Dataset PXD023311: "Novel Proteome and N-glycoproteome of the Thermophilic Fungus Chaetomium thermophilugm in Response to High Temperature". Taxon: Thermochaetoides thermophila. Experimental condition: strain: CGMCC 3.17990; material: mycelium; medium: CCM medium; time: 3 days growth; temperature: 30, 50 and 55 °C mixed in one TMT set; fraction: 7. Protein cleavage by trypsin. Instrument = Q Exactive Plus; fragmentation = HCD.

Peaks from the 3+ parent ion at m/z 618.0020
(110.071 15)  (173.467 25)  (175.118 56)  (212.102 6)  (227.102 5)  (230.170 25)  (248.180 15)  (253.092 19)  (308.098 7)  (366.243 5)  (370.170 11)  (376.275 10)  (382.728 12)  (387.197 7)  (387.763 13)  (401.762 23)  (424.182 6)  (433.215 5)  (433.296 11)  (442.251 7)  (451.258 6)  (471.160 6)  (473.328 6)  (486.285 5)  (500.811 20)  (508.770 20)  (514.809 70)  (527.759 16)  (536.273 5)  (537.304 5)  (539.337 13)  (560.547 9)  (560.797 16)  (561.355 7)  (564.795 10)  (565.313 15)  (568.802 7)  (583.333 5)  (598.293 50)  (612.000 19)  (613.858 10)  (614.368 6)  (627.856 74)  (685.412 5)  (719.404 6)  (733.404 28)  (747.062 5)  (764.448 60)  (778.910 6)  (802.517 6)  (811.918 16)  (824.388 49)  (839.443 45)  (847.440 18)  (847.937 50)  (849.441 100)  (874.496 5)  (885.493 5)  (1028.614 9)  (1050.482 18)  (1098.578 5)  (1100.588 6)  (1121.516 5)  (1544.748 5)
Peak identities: 175.118 (y1), 387.197 (y3), 598.293 (y5), 824.388 (y7), 1050.482 (y9), 1121.516 (y10), 366.243 (b3^2+), 802.517 (b4), 401.762 (b4^2+), 1028.614 (b6), 514.809 (b6^2+), 627.856 (b8^2+), 733.404 (b10^2+), 839.443 (b12^2+), 370.170 (y3-17), 612.000 (parent-18^3+), 212.102 (PN internal), 227.102 (PE internal), 424.182 (PNPD internal), 230.170 (whole tag)
Sequence: (tmt)-SGK(tmt)APEPEPNPDR (99%)
Formula: C74[13C]8H132N20[15N]2O26 | Theoretical neutral mass: 1850.9892 Da | Precursor error: -2.7 ppm | Explained intensity: 46% | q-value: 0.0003 | Observed mass: 1850.984 Da | Order taken from the database: S1-K3, P5-E6, P7-E8, P9-N10, P11-D12